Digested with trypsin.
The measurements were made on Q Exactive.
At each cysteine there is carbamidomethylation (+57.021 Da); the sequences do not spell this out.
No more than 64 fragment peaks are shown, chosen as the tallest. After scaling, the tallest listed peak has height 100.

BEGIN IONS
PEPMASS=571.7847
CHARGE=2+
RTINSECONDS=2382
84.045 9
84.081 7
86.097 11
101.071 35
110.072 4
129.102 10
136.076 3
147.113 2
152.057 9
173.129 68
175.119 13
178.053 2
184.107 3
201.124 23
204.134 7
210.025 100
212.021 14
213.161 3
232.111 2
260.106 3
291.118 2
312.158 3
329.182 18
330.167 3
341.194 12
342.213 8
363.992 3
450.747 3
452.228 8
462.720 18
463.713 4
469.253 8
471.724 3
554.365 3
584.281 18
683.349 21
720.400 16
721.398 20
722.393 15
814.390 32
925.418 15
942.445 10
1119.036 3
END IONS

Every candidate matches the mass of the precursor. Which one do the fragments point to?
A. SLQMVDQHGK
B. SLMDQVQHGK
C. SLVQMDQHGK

A
Matching the b and y ions to the spectrum gives 11 for A, 7 for B and 8 for C.

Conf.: firm
Peak identities: 147.11 y1 | 204.13 y2 | 341.19 y3 | 469.25 y4 | 584.28 y5 | 683.35 y6 | 814.39 y7 | 942.45 y8 | 471.72 y8(2+) | 201.12 b2 | 329.18 b3 | 129.10 y1-18 | 452.23 y4-17 | 925.42 y8-17 | 462.72 y8-18(2+) | 312.16 b3-17 | 173.13 a2 | 232.11 int. QM-28 | 260.11 int. QM | 84.05 immonium Q-17 | 84.08 immonium K-17 | 86.10 immonium L/I | 101.07 immonium Q | 110.07 immonium H